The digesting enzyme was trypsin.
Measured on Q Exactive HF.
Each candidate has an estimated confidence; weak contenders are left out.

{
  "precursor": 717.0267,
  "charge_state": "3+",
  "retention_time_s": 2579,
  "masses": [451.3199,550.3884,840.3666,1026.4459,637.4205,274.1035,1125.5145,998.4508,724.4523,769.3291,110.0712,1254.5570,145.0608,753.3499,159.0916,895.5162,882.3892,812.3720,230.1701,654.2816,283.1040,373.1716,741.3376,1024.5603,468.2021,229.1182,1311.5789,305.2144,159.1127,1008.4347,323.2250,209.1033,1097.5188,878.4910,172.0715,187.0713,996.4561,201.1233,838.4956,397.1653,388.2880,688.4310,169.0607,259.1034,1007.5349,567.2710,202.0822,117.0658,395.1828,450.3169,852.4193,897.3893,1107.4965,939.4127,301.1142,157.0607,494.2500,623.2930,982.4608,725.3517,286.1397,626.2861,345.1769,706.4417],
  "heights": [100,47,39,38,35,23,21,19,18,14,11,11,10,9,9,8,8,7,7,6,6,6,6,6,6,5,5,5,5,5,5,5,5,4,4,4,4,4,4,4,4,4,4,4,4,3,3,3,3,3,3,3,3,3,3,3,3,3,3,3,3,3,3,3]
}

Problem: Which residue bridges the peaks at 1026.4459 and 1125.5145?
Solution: The observed gap, 99.0686, agrees with the residue mass of valine (V), 99.0684.

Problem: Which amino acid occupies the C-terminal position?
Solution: K = lysine.

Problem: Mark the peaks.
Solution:
m/z 451.3199: y1 +K(tmtpro)
m/z 550.3884: y2 +V
m/z 637.4205: y3 +S
m/z 724.4523: y4 +S
m/z 838.4956: y5 +N
m/z 895.5162: y6 +G
m/z 1024.5603: y7 +E
m/z 145.0608: b2 +SG
m/z 274.1035: b3 +E
m/z 373.1716: b4 +V
m/z 769.3291: b7 +MQH
m/z 840.3666: b8 +A
m/z 1026.4459: b9 +W
m/z 1125.5145: b10 +V
m/z 1254.5570: b11 +E
m/z 1311.5789: b12 +G
m/z 706.4417: y4-H2O
m/z 878.4910: y6-NH3
m/z 1007.5349: y7-NH3
m/z 1008.4347: b9-H2O
m/z 1107.4965: b10-H2O
m/z 117.0658: a2
m/z 345.1769: a4
m/z 741.3376: a7
m/z 812.3720: a8
m/z 998.4508: a9
m/z 1097.5188: a10
m/z 169.0607: internal GE-H2O
m/z 172.0715: internal GN
m/z 187.0713: internal GE
m/z 201.1233: internal EV-CO
m/z 202.0822: internal NS
m/z 209.1033: internal HA
m/z 229.1182: internal EV
m/z 259.1034: internal GNS
m/z 283.1040: internal EGN-H2O
m/z 286.1397: internal GEV
m/z 301.1142: internal EGN
m/z 395.1828: internal HAW
m/z 397.1653: internal MQH
m/z 468.2021: internal MQHA
m/z 494.2500: internal HAWV
m/z 110.0712: immonium H
m/z 159.0916: immonium W
m/z 305.2144: intact tag

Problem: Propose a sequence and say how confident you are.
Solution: SGEVMQHAWVEGNSSVK(tmtpro)
ID confidence: 0.99
Also possible: n/a

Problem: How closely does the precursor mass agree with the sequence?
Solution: m/z calculated: 717.0271. Resulting error: -0.5 ppm.